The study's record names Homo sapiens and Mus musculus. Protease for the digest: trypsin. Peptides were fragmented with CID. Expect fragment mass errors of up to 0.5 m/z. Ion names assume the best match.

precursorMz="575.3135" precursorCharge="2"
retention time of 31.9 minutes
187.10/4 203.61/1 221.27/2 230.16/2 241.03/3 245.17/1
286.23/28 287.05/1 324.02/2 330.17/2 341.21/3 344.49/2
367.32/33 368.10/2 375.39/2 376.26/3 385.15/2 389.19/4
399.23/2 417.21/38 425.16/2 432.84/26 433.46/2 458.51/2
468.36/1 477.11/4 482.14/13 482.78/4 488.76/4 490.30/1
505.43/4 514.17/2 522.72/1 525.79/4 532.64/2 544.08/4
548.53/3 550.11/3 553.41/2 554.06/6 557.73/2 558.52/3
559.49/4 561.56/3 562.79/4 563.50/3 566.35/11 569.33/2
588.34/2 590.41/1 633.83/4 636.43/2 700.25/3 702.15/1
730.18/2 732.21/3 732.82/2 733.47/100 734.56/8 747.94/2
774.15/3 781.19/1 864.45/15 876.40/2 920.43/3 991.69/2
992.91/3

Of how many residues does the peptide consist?
It has 8 residues.

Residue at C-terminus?
Residue: lysine (K).

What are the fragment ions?
376.26 [y1 +K[+229.1629]] | 505.43 [y2 +E] | 636.43 [y3 +M] | 733.47 [y4 +P] | 367.32 [y4++] | 864.45 [y5 +M] | 432.84 [y5++] | 482.14 [y6++ +V] | 187.10 [b2 +SV] | 286.23 [b3 +V] | 417.21 [b4 +M] | 389.19 [a4] | 566.35 [prec-H2O++] | 734.56 [y4 isotope]

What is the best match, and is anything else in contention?
SVVMPMEK[+229.1629], probability 99%

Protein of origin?
Rab GTPase-binding effector protein 1 (RABEP1, Q15276, Homo sapiens), residues 186 to 193; the same sequence is also encoded elsewhere (other genes: 1).